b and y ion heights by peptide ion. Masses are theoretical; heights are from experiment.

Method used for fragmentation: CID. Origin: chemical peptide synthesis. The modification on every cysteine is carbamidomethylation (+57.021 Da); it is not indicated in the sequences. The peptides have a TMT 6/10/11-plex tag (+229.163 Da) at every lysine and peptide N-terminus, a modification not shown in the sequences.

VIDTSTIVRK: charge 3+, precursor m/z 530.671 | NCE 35
188.642	1	y1^2
329.239	7	b1
376.276	13	y1
442.323	3	b2
466.808	1	y6^2
517.332	100	y7^2
557.350	58	b3
574.845	7	y8^2
607.869	8	b9^2
631.445	23	y3
658.397	3	b4
745.429	2	b5
846.477	7	b6
959.561	2	b7

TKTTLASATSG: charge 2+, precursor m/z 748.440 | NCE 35
264.119	1	y3
331.218	2	b1
502.331	15	b5^2
537.850	42	b6^2
581.366	48	b7^2
606.309	1	y7
616.884	66	b8^2
667.408	100	b9^2
688.476	7	b2
710.924	28	b10^2
789.523	2	b3
890.571	2	b4
1003.655	6	b5
1074.692	10	b6
1161.724	4	b7
1165.663	2	y10
1232.761	4	b8

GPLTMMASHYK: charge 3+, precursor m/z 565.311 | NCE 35
287.192	2	b1
338.703	35	y3^2
376.276	45	y1
382.219	16	y4^2
417.737	7	y5^2
483.257	5	y6^2
497.328	4	b3
539.339	100	y2
548.778	3	y7^2
578.296	15	b9^2
598.376	16	b4
599.302	5	y8^2
659.828	17	b10^2
676.398	26	y3
704.370	4	y10^2
729.417	40	b5
763.430	18	y4
834.467	10	y5
860.457	14	b6
931.494	19	b7
965.508	2	y6
1018.526	24	b8

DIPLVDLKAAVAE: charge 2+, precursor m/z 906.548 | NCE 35
345.197	29	b1
458.281	28	b2
523.308	1	y8^2
555.334	3	b3
668.418	8	b4
676.931	19	b8^2
677.911	9	y11^2
712.450	33	b9^2
734.453	4	y12^2
747.968	69	b10^2
767.486	13	b5
797.503	100	b11^2
817.498	9	y6
833.021	40	b12^2
882.513	32	b6
930.582	27	y7
995.597	4	b7
1045.609	12	y8
1144.677	5	y9
1257.762	1	y10
1352.855	1	b8
1354.814	42	y11
1467.898	7	y12